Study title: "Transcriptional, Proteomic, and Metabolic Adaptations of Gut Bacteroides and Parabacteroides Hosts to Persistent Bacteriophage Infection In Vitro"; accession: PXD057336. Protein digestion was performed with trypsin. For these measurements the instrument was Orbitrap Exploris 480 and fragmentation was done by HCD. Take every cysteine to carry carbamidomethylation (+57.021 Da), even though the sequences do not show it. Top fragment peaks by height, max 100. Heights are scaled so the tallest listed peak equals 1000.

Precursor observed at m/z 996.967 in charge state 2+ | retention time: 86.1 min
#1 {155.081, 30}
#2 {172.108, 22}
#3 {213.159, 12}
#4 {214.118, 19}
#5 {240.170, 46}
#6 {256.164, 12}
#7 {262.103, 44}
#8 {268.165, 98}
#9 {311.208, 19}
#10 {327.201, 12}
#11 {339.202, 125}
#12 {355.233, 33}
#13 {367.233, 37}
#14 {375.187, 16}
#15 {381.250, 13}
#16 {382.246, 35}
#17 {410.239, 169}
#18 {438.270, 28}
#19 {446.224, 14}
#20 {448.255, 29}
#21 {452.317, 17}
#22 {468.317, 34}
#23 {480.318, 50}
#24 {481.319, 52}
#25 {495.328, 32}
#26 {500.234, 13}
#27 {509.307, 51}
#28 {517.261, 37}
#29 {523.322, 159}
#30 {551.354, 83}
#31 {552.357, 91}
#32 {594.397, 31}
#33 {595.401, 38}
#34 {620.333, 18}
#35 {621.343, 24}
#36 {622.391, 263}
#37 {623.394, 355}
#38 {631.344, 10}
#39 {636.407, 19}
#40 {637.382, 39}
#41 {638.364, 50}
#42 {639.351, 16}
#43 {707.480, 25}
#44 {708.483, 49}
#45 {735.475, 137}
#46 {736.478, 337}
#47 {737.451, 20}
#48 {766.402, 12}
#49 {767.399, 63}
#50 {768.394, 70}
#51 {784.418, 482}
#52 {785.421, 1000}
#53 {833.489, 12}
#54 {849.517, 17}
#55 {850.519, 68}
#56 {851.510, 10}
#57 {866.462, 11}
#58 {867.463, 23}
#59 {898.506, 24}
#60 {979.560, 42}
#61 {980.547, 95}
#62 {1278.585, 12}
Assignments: 448.255 [y4], 1278.585 [y12], 214.118 [b2], 327.201 [b3]
Best hit: VNLMDAASEDSDTPVPFGK
Estimated confidence: 60%